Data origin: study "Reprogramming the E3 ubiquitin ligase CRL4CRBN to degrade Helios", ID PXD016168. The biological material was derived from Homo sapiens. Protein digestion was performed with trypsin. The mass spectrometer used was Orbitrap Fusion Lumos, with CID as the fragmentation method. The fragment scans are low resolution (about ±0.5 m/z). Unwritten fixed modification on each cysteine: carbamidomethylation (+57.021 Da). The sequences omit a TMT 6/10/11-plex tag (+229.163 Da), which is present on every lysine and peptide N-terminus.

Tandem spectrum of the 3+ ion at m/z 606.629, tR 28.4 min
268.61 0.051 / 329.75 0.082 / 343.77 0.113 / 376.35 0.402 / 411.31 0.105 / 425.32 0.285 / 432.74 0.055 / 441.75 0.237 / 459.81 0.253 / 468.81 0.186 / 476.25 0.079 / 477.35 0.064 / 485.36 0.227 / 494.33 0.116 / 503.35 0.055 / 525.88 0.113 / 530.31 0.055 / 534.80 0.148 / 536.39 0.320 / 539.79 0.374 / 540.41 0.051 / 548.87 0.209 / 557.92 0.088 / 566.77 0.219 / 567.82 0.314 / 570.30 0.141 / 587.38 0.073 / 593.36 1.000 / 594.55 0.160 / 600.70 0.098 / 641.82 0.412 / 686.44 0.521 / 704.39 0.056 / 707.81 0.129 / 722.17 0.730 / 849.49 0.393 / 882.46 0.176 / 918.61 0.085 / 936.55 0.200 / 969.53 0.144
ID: HYGVYSCEGCK [secure]
PTMs: only the fixed ones
Elemental formula: C73[13C]8H122N18[15N]2O23S2
Intensity explained: 84%
Bonds covered: 9 of 10
Precursor neutral mass: 1816.865 Da
Stretches of unproven order: H1-Y2
Fragment matches: y2^2+ = 268.61, b4^2+ = 343.77, y1 = 376.35, b5^2+ = 425.32, y5-18^2+ = 432.74, y5^2+ = 441.75, b6-18^2+ = 459.81, b6^2+ = 468.81, y6-18^2+ = 476.25, y6^2+ = 485.36, b2 = 530.31, y2 = 536.39, b7-18^2+ = 539.79, b7^2+ = 548.87, y7-18^2+ = 557.92, y7^2+ = 566.77, b3 = 587.38, y3 = 593.36, y3 13C = 594.55, precursor-18^3+ = 600.70, b9^2+ = 641.82, b4 = 686.44, y4-18 = 704.39, b10^2+ = 722.17, b5 = 849.49, y5 = 882.46, b6 = 936.55, y6 = 969.53